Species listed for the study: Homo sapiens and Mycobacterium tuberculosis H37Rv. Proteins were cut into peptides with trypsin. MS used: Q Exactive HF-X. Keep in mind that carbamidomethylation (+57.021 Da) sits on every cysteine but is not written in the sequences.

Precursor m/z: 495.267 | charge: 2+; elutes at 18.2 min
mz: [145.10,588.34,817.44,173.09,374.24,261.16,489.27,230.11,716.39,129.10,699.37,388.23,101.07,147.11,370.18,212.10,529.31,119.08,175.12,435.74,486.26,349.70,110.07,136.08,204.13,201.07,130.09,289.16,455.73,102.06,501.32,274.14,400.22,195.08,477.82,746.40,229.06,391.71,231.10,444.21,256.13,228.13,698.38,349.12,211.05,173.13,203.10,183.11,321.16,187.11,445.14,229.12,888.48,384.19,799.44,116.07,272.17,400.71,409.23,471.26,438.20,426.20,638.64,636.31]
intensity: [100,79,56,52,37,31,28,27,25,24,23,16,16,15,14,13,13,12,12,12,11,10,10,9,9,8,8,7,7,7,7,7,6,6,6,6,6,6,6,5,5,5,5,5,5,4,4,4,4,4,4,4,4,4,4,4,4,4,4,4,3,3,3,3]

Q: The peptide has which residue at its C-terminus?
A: Lysine, symbol K.

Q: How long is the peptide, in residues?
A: A total of 10 residues.

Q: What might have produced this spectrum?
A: TATQVDLGGK (0.99)

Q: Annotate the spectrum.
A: 101.07 Q immonium, 129.10 y1-18, 130.09 y1-17, 145.10 a2, 147.11 y1, 173.09 b2, 187.11 y2-17, 204.13 y2, 212.10 TQ-18 internal, 228.13 QV internal, 229.12 DL internal, 230.11 TQ internal, 256.13 b3-18, 261.16 y3, 274.14 b3, 349.70 y7-18(2+), 374.24 y4, 384.19 b4-18, 400.22 y8-18(2+), 400.71 y8-17(2+), 409.23 y8(2+), 435.74 y9-18(2+), 444.21 TQVD internal, 471.26 y5-18, 486.26 p-18(2+), 489.27 y5, 588.34 y6, 698.38 y7-18, 699.37 y7-17, 716.39 y7, 799.44 y8-18, 817.44 y8, 888.48 y9

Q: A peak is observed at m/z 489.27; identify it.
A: The peak at m/z 489.27 belongs to y5, i.e. the last 5 residues (DLGGK), charge 1+.

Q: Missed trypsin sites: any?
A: Zero missed sites.